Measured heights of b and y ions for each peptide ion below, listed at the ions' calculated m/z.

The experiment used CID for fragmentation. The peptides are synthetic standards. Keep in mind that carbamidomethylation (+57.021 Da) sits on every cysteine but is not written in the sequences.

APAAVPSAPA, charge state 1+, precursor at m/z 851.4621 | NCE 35
258.145 2 y3
311.171 3 b4
410.240 15 b5
442.230 69 y5
507.293 2 b6
541.298 5 y6
594.325 5 b7
665.362 100 b8
762.414 4 b9

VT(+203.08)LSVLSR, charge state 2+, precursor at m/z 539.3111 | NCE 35
175.119 3 y1
262.151 16 y2
337.713 12 y6++
375.235 34 y3
404.203 26 b2
474.303 21 y4
517.287 31 b3
561.336 71 y5
604.319 2 b4
674.420 100 y6

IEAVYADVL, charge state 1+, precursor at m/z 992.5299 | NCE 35
413.239 2 b4
576.303 5 b5
580.298 6 y5
647.340 7 b6
679.366 2 y6
762.367 32 b7
861.435 100 b8
879.446 1 y8

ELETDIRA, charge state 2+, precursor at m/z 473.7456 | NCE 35
243.134 5 b2
246.156 38 y2
288.161 2 y5++
352.682 11 y6++
359.240 40 y3
372.177 9 b3
409.224 2 y7++
429.222 100 b7++
575.315 24 y5
588.251 4 b5
704.357 10 y6
857.436 6 b7

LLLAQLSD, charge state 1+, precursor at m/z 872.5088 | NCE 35
334.161 2 y3
340.259 8 b3
411.297 9 b4
462.219 13 y4
533.257 12 y5
539.355 52 b5
646.341 19 y6
652.439 100 b6
739.471 49 b7
759.425 6 y7

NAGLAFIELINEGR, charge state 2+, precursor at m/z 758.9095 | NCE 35
232.140 7 y2
243.109 13 b3
356.193 17 b4
361.183 12 y3
427.230 20 b5
475.226 100 y4
574.298 25 b6
588.310 64 y5
637.859 2 y11++
666.370 11 y12++
687.382 30 b7
701.394 56 y6
816.425 19 b8
830.437 95 y7
929.509 36 b9
943.521 79 y8
1042.593 62 b10
1090.589 92 y9
1156.636 12 b11
1161.626 95 y10
1274.710 5 y11
1285.679 13 b12
1331.732 8 y12
1342.700 5 b13

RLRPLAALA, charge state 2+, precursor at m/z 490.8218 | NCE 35
203.139 11 y2
262.177 1 b4++
270.192 1 b2
274.176 2 y3
318.719 10 b5++
354.237 29 b6++
389.756 100 b7++
412.771 6 y8++
426.294 10 b3
446.298 96 b8++
555.350 12 y6
636.430 2 b5
707.468 4 b6
778.505 12 b7
824.535 3 y8
891.589 1 b8

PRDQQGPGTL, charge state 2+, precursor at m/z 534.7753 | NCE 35
233.150 10 y2
254.161 17 b2
313.156 10 b5++
369.188 27 b3
387.224 40 y4
390.193 4 b7++
418.704 9 b8++
444.245 57 y5
469.228 100 b9++
497.247 25 b4
572.304 9 y6
625.305 87 b5
682.327 70 b6
700.362 3 y7
779.379 2 b7
815.389 10 y8
836.401 18 b8
937.449 3 b9

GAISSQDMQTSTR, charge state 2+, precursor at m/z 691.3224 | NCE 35
242.150 12 b3
276.167 18 y2
329.182 21 b4
363.199 45 y3
416.214 10 b5
464.246 100 y4
483.719 5 y8++
527.235 8 y9++
544.273 23 b6
570.751 60 y10++
592.305 51 y5
627.293 81 y11++
659.299 38 b7
662.812 3 y12++
723.345 41 y6
790.340 26 b8
838.372 81 y7
918.399 51 b9
966.431 53 y8
1019.446 31 b10
1053.463 69 y9
1106.478 15 b11
1140.495 83 y10
1207.526 6 b12

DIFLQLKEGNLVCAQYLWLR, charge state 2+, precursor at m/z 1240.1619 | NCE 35
376.187 8 b3
474.282 13 y3
489.271 7 b4
587.366 11 y4
617.329 11 b5
636.353 1 b11++
685.888 4 b12++
730.413 18 b6
746.890 2 y12++
750.430 21 y5
765.903 1 b13++
801.421 2 b14++
811.411 1 y13++
858.508 4 b7
865.451 3 b15++
875.459 13 y14++
878.488 15 y6
932.001 8 y15++
946.982 2 b16++
949.525 27 y7
987.551 42 b8
996.030 10 y16++
1003.524 3 b17++
1044.572 10 b9
1052.572 20 y17++
1096.564 3 b18++
1109.556 92 y8
1126.106 25 y18++
1153.106 3 b19++
1158.615 11 b10
1182.648 41 y19++
1208.625 73 y9
1271.699 7 b11
1321.708 30 y10
1370.768 11 b12
1435.751 22 y11
1492.773 97 y12
1530.798 4 b13
1601.836 4 b14
1621.816 100 y13
1729.894 6 b15
1749.911 48 y14
1862.995 24 y15
1892.958 3 b16
1991.053 7 y16

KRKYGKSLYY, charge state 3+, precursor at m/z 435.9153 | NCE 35
182.081 26 y1
345.145 5 y2
381.243 5 b6++
413.298 3 b3
424.759 13 b7++
481.301 16 b8++
511.271 1 y8++
545.261 6 y4
562.832 100 b9++
576.362 1 b4
589.322 3 y9++

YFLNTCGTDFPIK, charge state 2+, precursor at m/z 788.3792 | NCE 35
260.197 2 y2
311.139 51 b2
357.250 42 y3
424.223 17 b3
504.318 62 y4
519.750 3 y9++
538.266 13 b4
576.771 5 y10++
619.345 17 y5
633.313 52 y11++
639.314 21 b5
706.848 13 y12++
720.393 11 y6
777.414 43 y7
799.344 2 b6
856.366 2 b7
937.445 76 y8
957.413 3 b8
1038.492 75 y9
1072.440 32 b9
1152.535 100 y10
1219.509 21 b10
1265.620 72 y11
1316.562 2 b11
1412.688 8 y12
1429.646 13 b12